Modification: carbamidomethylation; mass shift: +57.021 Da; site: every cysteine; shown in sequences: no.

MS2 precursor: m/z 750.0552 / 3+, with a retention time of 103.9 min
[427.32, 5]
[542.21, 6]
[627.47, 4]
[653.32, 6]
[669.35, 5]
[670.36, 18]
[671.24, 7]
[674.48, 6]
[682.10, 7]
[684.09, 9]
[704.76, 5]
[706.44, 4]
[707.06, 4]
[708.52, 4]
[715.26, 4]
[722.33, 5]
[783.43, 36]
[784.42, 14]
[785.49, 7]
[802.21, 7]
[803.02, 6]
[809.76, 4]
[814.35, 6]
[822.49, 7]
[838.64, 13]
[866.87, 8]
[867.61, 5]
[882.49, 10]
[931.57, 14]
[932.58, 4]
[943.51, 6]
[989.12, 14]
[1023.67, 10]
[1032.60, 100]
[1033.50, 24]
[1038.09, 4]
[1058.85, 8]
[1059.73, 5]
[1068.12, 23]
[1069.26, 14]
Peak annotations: {"y3 +LER[Label:13C(6)15N(4)]": 427.32, "y4 +D": 542.21, "y5 +Q": 670.36, "y6 +I": 783.43, "y7 +V": 882.49, "y12^2": 682.10, "y15^2 +EIQ": 866.87, "y16^2 +E": 931.57, "y17^2 +D": 989.12, "y19^2 +AS": 1068.12, "b9": 943.51, "b13^2": 684.09, "b19-H2O^2 or y18-H2O^2": 1023.67, "y18^2 or b19^2": 1032.60, "y5 iso1": 671.24, "y6 iso1": 784.42}
Best match: IASDEEIQGTK[Label:13C(6)15N(2)]DAVIQDLER[Label:13C(6)15N(4)]
Probability: 99%
Other possibilities: none found
PTMs: a heavy SILAC label on K11 and a heavy SILAC label on R20
Elemental formula: C81[13C]12H156N20[15N]6O37
Calculated mass: 2247.1349 Da
Error: +3.9 ppm
Bond coverage: 11 of 19
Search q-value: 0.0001
From protein: Palladin (PALLD, Q8WX93)
Species: Homo sapiens

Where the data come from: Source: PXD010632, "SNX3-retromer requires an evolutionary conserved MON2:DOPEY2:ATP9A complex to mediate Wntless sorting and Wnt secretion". The sample analysed here came from Homo sapiens. Sample details: strain: RPE-1; material: cell lysate; extract: GFP nanotrap immunoprecipitation; silac channels: GFP (light), GFP-SNX3 (medium), GFP-SNX12 (heavy). The digesting enzyme was trypsin. Acquisition details: instrument LTQ Orbitrap Velos, fragmentation CID. MS2 resolution: low (0.5 m/z tolerance).